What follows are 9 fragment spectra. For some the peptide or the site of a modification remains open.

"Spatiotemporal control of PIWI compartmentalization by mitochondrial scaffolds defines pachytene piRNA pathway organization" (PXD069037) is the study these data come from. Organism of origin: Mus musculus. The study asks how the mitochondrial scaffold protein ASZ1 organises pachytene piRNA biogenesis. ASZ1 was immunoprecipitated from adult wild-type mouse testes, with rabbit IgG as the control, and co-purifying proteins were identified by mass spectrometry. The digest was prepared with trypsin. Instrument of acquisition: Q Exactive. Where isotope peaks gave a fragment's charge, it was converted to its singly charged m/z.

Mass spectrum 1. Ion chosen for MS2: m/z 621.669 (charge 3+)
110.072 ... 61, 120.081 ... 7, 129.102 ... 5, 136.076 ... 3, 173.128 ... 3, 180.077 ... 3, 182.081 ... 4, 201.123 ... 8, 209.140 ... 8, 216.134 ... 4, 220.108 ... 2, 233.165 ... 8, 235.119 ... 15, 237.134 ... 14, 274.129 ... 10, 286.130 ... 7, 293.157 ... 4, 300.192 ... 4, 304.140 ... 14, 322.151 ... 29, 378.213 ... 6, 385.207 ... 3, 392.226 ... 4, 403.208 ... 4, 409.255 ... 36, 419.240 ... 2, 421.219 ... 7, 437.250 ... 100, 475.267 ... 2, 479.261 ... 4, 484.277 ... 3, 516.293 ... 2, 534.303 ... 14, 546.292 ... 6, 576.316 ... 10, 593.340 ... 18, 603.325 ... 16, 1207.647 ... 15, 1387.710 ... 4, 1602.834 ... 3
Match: FISKPNEVHKHPPAVY (60%)
Peak assignments: 182.08 y1 +Y | 546.29 y5 | 1387.71 y12 | 1602.83 y14 +SK | 233.17 a2 | 403.21 internal-HPPA | 110.07 Imm-H | 120.08 Imm-F | 136.08 Imm-Y

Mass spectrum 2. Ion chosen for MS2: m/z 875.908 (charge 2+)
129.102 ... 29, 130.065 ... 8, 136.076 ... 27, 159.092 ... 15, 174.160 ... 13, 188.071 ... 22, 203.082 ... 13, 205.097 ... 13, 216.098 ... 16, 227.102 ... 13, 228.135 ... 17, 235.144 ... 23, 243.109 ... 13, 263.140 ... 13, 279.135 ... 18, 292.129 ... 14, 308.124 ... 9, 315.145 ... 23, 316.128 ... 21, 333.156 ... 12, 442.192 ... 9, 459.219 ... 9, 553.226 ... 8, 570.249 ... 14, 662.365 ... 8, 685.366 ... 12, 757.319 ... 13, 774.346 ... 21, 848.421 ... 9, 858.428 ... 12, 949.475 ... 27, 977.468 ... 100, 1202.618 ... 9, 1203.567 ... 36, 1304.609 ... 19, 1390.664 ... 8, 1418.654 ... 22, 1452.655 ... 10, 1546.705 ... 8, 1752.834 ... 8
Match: LNTAERYEPETNQW (99%)
Peak assignments: 205.10 y1 +W | 333.16 y2 +Q | 774.35 y6 | 228.14 b2 +LN | 685.37 b6 | 848.42 b7 +Y | 977.47 b8 +E | 1203.57 b10 +PE | 1304.61 b11 +T | 1418.65 b12 +N | 1546.71 b13 +Q | 315.15 y2-H2O | 316.13 y2-NH3 | 757.32 y6-NH3 | 949.48 a8 | 1390.66 a12 | 216.10 internal-NT | 227.10 internal-EP | 243.11 internal-NQ | 442.19 internal-PETN | 570.25 internal-PETNQ | 136.08 Imm-Y | 159.09 Imm-W

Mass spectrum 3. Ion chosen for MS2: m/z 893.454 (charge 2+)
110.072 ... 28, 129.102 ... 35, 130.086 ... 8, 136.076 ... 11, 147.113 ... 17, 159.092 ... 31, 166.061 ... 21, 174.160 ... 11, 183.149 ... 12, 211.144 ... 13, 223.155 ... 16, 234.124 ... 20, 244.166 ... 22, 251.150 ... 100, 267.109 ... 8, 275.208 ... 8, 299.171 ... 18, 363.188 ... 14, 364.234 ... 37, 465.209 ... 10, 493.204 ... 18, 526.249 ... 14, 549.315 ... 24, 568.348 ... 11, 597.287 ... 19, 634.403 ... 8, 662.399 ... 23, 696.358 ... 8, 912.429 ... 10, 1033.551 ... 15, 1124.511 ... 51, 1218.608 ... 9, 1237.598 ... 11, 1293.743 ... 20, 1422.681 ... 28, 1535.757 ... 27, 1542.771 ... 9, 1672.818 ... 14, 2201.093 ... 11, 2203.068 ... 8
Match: LHLGQLPDSEVAYSEK (99%)
Peak assignments: 147.11 y1 +K | 363.19 y3 +SE | 526.25 y4 +Y | 597.29 y5 +A | 696.36 y6 +V | 912.43 y8 +SE | 1124.51 y10 +PD | 1237.60 y11 +L | 1422.68 y13 +GQ | 1535.76 y14 +L | 1672.82 y15 +H | 251.15 b2 +LH | 364.23 b3 +L | 549.32 b5 +GQ | 662.40 b6 +L | 129.10 y1-H2O | 130.09 y1-NH3 | 223.16 a2 | 634.40 a6 | 183.15 internal-LP-CO | 211.14 internal-LP | 299.17 internal-LGQ | 110.07 Imm-H | 136.08 Imm-Y

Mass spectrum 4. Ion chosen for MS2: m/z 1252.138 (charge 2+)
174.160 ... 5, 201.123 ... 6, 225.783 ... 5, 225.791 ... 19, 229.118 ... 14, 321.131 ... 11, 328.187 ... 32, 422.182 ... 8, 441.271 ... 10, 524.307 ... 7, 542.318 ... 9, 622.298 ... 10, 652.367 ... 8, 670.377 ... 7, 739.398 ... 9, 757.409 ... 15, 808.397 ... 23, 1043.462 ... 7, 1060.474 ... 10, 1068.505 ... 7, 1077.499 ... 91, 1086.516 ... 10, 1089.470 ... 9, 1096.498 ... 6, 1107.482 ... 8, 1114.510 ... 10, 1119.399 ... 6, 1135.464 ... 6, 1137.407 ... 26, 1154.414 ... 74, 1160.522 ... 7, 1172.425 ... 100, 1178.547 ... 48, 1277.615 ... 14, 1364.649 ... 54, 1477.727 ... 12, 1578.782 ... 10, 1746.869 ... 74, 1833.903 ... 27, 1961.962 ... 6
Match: DIVLTQSPATLSVTPGDSVSLSC(cam)R (99%)
Peak assignments: 422.18 y3 +SC(cam)R | 622.30 y5 +SL | 808.40 y7 +SV | 1077.50 y10 +PGD | 1178.55 y11 +T | 1277.62 y12 +V | 1364.65 y13 +S | 1477.73 y14 +L | 1578.78 y15 +T | 1746.87 y17 +PA | 1833.90 y18 +S | 1961.96 y19 +Q | 229.12 b2 +DI | 328.19 b3 +V | 441.27 b4 +L | 542.32 b5 +T | 670.38 b6 +Q | 757.41 b7 +S | 1060.47 y10-NH3 | 524.31 b5-H2O | 652.37 b6-H2O | 739.40 b7-H2O | 201.12 a2

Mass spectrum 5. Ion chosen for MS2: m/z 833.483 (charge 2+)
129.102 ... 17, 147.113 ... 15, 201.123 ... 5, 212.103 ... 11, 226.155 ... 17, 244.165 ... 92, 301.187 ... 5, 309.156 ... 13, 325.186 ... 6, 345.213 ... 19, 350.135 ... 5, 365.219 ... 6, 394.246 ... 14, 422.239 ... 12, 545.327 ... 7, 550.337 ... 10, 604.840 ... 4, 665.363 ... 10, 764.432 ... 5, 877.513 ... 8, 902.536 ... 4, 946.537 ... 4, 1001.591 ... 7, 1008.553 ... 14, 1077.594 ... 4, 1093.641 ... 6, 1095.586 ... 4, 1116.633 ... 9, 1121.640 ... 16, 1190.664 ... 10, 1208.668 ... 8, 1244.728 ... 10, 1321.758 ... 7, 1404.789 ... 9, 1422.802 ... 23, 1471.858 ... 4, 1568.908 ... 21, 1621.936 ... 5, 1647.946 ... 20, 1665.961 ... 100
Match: PPNIKDVLMISLTPK (99%)
Peak assignments: 147.11 y1 +K | 244.17 y2 +P | 345.21 y3 +T | 545.33 y5 +SL | 902.54 y8 +LMI | 1116.63 y10 +DV | 1244.73 y11 +K | 1471.86 y13 +NI | 1568.91 y14 +P | 309.16 b3 +PPN | 422.24 b4 +I | 550.34 b5 +K | 665.36 b6 +D | 764.43 b7 +V | 877.51 b8 +L | 1008.55 b9 +M | 1121.64 b10 +I | 1208.67 b11 +S | 604.84 b11(2+) | 1321.76 b12 +L | 1422.80 b13 +T | 129.10 y1-H2O | 226.16 y2-H2O | 1190.66 b11-H2O | 1404.79 b13-H2O | 394.25 a4 | 1093.64 a10 | 1665.96 prec | 201.12 internal-IS | 212.10 internal-PN | 325.19 internal-PNI

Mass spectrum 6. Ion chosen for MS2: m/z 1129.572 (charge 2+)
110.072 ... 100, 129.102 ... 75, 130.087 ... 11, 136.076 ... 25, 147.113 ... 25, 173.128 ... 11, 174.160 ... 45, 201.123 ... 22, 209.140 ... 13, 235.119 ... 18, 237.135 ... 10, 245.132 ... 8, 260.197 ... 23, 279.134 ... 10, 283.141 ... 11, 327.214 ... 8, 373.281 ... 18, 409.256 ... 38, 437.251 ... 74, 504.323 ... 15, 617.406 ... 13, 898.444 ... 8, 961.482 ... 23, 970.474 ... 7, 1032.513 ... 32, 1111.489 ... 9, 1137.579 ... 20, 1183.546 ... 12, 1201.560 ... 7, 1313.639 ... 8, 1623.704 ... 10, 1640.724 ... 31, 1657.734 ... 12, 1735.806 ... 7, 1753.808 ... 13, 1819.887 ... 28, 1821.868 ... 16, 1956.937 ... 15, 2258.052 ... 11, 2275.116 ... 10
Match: AIPHPAYDDKDNTSDIMLLK isolated at M+1 (85%)
Peak assignments: 147.11 y1 +K | 260.20 y2 +L | 373.28 y3 +L | 504.32 y4 +M | 617.41 y5 +I | 1640.72 b15 | 1753.81 b16 +I | 129.10 y1-H2O | 130.09 y1-NH3 | 1821.87 y16-NH3 | 1623.70 b15-NH3 | 1735.81 b16-H2O | 110.07 Imm-H | 136.08 Imm-Y

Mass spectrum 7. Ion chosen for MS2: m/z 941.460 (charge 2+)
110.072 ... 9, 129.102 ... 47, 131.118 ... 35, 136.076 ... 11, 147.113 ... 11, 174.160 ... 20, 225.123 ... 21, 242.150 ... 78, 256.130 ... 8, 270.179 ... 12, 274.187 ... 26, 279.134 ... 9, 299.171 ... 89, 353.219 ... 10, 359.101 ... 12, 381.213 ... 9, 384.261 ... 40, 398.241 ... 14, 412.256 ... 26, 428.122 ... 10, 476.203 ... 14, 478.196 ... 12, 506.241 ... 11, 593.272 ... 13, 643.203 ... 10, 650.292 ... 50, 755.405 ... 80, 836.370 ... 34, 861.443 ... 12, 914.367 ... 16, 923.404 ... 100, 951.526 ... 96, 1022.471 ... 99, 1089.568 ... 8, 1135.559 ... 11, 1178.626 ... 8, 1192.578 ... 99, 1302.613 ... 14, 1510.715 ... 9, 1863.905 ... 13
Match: QATQGDCNIPVPPATDVR (60%)
Peak assignments: 274.19 y2 +VR | 755.41 y7 | 951.53 y9 +PV | 914.37 b9-NH3

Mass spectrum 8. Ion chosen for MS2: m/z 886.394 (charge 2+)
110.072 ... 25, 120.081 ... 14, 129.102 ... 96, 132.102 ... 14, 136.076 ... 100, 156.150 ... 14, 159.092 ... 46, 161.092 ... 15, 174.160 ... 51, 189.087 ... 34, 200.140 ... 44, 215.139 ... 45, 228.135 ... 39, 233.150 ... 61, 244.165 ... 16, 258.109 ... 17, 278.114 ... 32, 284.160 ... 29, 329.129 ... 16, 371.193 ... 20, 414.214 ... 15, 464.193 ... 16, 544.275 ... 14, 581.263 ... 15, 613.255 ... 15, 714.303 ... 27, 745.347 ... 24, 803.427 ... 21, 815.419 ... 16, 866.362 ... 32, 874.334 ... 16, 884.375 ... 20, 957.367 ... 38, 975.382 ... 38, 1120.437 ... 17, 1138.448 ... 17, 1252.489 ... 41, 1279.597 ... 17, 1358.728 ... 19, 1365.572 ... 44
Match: TPQNSADC(cam)TYNLSSTL (95%)
Peak assignments: 132.10 y1 +L | 233.15 y2 +T | 714.30 b7 | 874.33 b8 +C(cam) | 975.38 b9 +T | 1138.45 b10 +Y | 1252.49 b11 +N | 1365.57 b12 +L | 215.14 y2-H2O | 581.26 b6-H2O | 957.37 b9-H2O | 1120.44 b10-H2O | 613.26 internal-PQNSAD | 136.08 Imm-Y

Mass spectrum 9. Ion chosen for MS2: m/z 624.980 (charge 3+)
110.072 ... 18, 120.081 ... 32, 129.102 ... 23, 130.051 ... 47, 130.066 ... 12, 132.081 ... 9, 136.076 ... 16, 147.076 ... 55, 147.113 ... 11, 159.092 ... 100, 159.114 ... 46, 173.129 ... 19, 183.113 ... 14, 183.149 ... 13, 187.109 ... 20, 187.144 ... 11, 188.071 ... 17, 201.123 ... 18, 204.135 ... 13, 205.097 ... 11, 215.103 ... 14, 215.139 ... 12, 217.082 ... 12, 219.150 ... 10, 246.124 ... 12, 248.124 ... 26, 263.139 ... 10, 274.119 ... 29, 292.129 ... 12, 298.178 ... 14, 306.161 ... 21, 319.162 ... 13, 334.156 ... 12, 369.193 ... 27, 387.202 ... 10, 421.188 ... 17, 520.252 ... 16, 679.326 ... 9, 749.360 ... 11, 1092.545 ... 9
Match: ISWFVNNVEVHTAQTQ (75%)
Peak assignments: 147.08 y1 +Q | 248.12 y2 +T | 201.12 b2 +IS | 387.20 b3 +W | 130.05 y1-NH3 | 334.16 y6-H2O(2+) | 183.11 b2-H2O | 369.19 b3-H2O | 173.13 a2 | 246.12 internal-SW-CO | 274.12 internal-SW | 421.19 internal-SWF | 520.25 internal-SWFV | 110.07 Imm-H | 120.08 Imm-F | 159.09 Imm-W